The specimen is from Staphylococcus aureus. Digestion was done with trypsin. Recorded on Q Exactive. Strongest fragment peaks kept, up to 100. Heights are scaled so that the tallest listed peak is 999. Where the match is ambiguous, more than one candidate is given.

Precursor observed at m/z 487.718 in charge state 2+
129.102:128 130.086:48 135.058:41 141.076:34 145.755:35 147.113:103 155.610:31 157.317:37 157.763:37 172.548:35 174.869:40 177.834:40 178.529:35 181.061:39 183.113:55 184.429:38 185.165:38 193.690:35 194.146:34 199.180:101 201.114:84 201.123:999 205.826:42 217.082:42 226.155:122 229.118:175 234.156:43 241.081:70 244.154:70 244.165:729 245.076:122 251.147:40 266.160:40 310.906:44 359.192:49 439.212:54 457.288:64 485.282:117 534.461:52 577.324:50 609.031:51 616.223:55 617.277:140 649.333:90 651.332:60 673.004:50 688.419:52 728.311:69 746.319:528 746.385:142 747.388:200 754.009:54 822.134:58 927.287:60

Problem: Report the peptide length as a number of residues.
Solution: 8 residues in total.

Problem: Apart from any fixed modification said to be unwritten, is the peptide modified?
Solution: No, nothing to report.

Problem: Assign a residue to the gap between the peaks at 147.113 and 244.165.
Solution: The spacing comes out at 97.052. That corresponds to proline (P), residue mass 97.053.

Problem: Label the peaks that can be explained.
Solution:
129.10 → y1-H2O
130.09 → y1-NH3
147.11 → y1
201.12 → a2
217.08 → internal-ED-CO
226.16 → y2-H2O
229.12 → b2
244.17 → y2
245.08 → internal-ED
359.19 → y3
617.28 → y5
728.31 → y6-H2O
746.32 → y6

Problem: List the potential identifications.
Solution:
  DLEEEDPK (prob. 0.99)

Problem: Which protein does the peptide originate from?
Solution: Succinate--CoA ligase [ADP-forming] subunit beta (sucC, P66871), residues 234 to 241.

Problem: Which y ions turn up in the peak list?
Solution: y1, y2, y3, y5 and y6.